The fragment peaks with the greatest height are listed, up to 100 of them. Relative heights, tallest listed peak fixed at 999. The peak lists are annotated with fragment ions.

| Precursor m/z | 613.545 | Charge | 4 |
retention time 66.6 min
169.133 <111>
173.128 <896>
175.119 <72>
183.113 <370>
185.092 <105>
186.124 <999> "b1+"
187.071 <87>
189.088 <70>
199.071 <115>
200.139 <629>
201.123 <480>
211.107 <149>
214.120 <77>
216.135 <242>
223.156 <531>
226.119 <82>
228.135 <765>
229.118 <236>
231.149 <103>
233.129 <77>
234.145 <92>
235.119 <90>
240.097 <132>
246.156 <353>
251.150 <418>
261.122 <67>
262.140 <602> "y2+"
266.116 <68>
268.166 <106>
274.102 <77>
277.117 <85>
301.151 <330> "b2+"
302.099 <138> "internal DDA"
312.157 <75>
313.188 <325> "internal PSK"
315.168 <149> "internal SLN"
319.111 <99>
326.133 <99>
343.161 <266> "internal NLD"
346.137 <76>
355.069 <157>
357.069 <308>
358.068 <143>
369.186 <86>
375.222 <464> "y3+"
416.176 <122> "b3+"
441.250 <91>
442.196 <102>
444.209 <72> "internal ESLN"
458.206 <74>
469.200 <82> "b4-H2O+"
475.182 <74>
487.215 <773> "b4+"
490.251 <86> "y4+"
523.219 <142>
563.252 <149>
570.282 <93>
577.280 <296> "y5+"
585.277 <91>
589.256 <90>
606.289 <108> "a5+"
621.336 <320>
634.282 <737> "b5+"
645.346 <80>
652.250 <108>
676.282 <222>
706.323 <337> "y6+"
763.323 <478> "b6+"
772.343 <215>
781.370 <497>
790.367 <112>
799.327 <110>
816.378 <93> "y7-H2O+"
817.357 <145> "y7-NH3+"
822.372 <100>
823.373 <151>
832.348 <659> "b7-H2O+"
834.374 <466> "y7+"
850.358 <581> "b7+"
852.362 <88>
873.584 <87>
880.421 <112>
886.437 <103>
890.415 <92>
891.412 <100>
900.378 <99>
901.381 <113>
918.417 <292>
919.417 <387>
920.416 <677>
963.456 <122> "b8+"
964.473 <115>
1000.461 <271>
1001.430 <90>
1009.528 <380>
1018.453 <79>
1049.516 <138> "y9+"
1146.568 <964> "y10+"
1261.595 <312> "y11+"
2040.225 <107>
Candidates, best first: {"(cam)-KDDAFESLNLDPSKQESDLDK": "65%", "K(cam)DDAFESLNLDPSKQESDLDK": "20%"}
Too few site-determining ions to place the modification firmly.
Taxon: Helicobacter pylori; Precursor neutral mass: 2450.151 Da

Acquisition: Experimental condition: organism: Helicobacter pylori. The protease here was trypsin.